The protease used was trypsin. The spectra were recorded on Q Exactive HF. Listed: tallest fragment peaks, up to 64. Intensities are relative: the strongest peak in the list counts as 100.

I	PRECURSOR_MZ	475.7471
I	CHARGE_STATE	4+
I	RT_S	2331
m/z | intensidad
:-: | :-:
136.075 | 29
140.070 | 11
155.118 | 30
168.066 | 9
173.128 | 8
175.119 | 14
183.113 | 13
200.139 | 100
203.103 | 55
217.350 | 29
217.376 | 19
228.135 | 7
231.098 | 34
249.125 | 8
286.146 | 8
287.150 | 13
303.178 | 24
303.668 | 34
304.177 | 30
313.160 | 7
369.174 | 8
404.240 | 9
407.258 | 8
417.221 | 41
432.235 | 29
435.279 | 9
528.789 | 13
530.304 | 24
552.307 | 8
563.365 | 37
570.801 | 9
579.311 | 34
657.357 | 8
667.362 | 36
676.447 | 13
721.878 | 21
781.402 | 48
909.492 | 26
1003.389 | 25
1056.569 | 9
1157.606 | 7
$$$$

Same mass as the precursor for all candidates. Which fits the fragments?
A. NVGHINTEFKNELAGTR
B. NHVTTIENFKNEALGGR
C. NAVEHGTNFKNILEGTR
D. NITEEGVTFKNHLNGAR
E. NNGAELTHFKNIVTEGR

D

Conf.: 99%
Peak labels:
175.119 y1 +R
303.178 y3 +GA
417.221 y4 +N
530.304 y5 +L
667.362 y6 +H
781.402 y7 +N
909.492 y8 +K
1056.569 y9 +F
528.789 y9²⁺
1157.606 y10 +T
579.311 y10²⁺
657.357 y12²⁺ +GV
721.878 y13²⁺ +E
228.135 b2 +NI
570.801 y10-NH3²⁺
200.139 a2
203.103 int(TE-CO)
231.098 int(TE)
249.125 int(TF)